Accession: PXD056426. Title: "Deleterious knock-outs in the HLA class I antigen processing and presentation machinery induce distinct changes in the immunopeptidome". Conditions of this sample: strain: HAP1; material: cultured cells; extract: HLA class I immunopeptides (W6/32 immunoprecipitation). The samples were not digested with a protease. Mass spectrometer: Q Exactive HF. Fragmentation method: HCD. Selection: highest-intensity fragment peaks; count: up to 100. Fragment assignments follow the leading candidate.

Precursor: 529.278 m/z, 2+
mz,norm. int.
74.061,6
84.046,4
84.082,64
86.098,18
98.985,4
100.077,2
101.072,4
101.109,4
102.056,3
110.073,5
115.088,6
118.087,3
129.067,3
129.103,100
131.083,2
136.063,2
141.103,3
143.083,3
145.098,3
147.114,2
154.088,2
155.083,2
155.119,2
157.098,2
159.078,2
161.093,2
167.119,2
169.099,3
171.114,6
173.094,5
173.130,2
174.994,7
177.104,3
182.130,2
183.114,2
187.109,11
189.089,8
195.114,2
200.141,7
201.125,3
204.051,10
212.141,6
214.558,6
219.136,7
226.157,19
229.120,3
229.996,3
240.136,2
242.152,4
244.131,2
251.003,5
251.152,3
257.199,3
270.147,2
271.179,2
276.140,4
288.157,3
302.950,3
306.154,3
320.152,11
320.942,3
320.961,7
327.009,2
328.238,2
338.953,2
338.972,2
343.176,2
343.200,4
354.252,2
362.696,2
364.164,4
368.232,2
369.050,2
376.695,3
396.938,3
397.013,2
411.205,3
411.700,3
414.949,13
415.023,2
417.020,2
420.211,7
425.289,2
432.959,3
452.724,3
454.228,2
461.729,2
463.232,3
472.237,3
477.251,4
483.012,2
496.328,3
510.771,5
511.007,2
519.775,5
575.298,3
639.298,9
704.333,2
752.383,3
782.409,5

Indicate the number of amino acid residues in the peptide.
9 residues.

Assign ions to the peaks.
mz,ion
74.061,immonium T
84.046,immonium E-H2O
84.082,immonium K-NH3
86.098,immonium L/I
100.077,y1-H2O
101.109,a1
102.056,immonium E
110.073,immonium H
118.087,y1
201.125,y2-H2O
212.141,b2-CH4SO
219.136,y2
276.140,b2
288.157,y3-H2O
320.152,b5++
376.695,b6++
411.205,b7-H2O++
411.700,b7-NH3++
420.211,b7++
461.729,b8-H2O++
575.298,b5-CH4SO
639.298,b5
752.383,b6
782.409,y7

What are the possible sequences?
* KM[+15.9949]PEHISTV, 0.99

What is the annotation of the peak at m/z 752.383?
The annotation at m/z 752.383 is b6, which stands for the first 6 residues (KMPEHI), charge 1+.

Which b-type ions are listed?
b2, b5, b6 and b7.